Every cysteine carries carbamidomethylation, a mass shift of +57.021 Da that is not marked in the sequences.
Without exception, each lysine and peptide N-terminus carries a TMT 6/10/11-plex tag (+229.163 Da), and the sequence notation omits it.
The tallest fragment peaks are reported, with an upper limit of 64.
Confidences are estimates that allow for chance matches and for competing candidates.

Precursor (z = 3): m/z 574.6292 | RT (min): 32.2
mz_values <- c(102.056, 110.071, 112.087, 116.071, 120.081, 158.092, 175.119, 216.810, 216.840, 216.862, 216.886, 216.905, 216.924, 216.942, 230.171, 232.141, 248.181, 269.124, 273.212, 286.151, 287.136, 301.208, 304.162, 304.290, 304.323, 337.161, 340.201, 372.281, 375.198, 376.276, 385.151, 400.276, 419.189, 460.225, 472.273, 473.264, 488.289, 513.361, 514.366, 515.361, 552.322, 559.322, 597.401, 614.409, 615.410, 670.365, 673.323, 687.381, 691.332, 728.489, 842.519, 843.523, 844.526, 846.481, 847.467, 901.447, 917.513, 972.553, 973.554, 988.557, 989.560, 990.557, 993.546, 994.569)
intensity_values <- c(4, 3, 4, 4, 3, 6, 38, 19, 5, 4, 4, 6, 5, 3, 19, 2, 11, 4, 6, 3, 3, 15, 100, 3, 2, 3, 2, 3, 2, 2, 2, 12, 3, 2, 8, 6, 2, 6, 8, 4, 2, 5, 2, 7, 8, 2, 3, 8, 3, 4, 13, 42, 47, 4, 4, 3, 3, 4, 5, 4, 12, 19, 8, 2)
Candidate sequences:
1. DQMSASSVQALAER (0.99)
Modifications: only the fixed ones; Molecular formula: C67[13C]4H121N20[15N]O26S; Error: +2.4 ppm; Source protein: Syntaxin-6 (Stx6, Q63635); Location: 104-117; Order not fixed by the main ion series: D1-Q2, M3-S4, A5-V8
Marked peaks: immonium E (102.06) | immonium R-NH3 (112.09) | y1-NH3 (158.09) | y1 (175.12) | tag ion (230.17) | y2-H2O (286.15) | y2-NH3 (287.14) | y2 (304.16) | y3 (375.20) | b2 (473.26) | y4 (488.29) | y5 (559.32) | y6-NH3 (670.37) | b4-H2O (673.32) | y6 (687.38) | b4 (691.33)

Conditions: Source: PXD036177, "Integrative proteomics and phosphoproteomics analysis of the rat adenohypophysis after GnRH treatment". Organism(s): Rattus norvegicus. Conditions of this sample: material: adenohypophysis; multiplexed conditions: negative control and GnRH (gonadorelin) treated. The digest was prepared with trypsin. Measured on Q Exactive HF (HCD).